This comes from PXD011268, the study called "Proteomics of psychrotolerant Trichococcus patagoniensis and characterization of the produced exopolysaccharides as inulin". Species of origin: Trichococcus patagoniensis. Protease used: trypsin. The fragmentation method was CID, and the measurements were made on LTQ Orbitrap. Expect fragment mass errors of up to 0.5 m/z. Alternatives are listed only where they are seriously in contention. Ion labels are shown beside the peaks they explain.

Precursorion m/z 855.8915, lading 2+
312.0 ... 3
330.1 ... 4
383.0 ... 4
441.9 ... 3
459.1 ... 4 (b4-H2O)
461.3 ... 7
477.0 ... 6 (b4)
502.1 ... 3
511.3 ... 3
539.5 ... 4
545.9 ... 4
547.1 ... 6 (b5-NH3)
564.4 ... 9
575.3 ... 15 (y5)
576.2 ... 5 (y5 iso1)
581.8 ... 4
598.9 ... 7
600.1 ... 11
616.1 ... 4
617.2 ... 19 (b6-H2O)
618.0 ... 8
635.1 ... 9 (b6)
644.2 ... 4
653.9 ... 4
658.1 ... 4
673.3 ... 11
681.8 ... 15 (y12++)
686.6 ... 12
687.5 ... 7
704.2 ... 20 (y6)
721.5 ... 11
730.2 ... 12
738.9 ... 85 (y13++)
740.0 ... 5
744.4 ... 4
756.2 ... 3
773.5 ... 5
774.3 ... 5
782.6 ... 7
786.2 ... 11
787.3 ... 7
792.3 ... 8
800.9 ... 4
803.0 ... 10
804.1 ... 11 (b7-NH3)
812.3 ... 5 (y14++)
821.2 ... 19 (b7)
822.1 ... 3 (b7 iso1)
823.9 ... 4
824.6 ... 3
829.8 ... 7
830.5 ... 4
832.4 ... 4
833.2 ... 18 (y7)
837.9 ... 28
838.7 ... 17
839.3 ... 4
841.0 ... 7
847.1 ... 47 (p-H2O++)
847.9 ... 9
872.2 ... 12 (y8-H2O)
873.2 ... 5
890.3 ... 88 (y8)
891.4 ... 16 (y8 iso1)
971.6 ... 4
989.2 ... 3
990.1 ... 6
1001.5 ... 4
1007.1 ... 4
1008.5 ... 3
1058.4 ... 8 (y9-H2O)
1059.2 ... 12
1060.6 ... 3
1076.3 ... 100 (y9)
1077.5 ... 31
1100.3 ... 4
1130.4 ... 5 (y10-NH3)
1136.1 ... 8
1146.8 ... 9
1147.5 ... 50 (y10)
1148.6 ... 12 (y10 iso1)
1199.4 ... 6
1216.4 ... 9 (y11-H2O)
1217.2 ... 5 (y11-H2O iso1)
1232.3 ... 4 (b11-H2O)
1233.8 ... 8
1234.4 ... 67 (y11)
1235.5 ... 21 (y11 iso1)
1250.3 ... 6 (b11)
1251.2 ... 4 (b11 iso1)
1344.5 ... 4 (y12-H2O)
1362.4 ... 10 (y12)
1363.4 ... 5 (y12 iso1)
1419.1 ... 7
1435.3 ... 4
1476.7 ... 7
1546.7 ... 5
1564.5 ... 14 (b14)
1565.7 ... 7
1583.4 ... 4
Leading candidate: SFNQSAWGEENGKEK
Chance of being right: 0.99
Also possible: nothing close
Protein: Nucleoside-binding protein (C8U37_10728, A0A2T5ILG2)
Residues: 63-77
Organism: Trichococcus patagoniensis
Stretches of unproven order: G12-E14